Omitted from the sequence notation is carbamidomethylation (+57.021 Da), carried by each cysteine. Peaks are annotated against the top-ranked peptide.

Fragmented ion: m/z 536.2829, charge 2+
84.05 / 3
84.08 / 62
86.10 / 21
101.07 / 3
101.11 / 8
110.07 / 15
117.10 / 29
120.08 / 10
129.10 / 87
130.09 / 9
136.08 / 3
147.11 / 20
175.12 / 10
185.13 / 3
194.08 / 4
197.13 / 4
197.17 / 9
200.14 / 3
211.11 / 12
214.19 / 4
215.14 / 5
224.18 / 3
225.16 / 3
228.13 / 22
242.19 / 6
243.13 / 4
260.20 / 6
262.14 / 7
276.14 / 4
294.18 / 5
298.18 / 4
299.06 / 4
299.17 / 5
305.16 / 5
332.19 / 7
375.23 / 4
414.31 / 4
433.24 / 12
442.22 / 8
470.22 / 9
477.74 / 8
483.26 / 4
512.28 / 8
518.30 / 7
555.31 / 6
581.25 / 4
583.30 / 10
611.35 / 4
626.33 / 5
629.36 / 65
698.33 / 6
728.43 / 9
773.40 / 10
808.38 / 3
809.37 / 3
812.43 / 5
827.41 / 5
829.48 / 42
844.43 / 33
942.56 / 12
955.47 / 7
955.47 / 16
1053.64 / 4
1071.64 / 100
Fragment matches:
y(1) +K 147.11
y(2) +D 262.14
y(3) +L 375.23
y(4) +H 512.28
y(5) +N 626.33
y(6) +F 773.40
y(7) +A 844.43
b(2) +VQ 228.13
b(3) +A 299.17
y(1)-H2O 129.10
y(1)-NH3 130.09
y(7)-NH3 827.41
y(8)-NH3 955.47
y(8)-H2O++ 477.74
b(2)-NH3 211.11
a(2) 200.14
internal AFNH 470.22
imm(Q-NH3) 84.05
imm(K-NH3) 84.08
imm(L/I) 86.10
imm(Q) 101.07
imm(K) 101.11
imm(H) 110.07
imm(F) 120.08
Suggested sequence: VQAFNHLDK
Conf.: 0.99
Modified residues: none | Molecular formula: C48H74N14O14 | Monoisotopic mass: 1070.5509 Da | Share of listed intensity explained: 46% | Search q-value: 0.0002

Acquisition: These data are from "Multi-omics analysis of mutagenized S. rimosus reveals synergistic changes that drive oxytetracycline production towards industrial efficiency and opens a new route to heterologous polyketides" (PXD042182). The sample was taken from Streptomyces rimosus subsp. rimosus. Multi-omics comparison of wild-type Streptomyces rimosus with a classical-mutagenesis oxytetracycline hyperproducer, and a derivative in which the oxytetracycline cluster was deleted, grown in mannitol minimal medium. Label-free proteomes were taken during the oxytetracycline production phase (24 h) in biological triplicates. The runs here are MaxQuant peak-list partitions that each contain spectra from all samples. The peptides come from proteins digested with trypsin. Note that the instrument was Q Exactive HF. Fragment m/z values are singly charged equivalents where a charge could be assigned, and as recorded otherwise.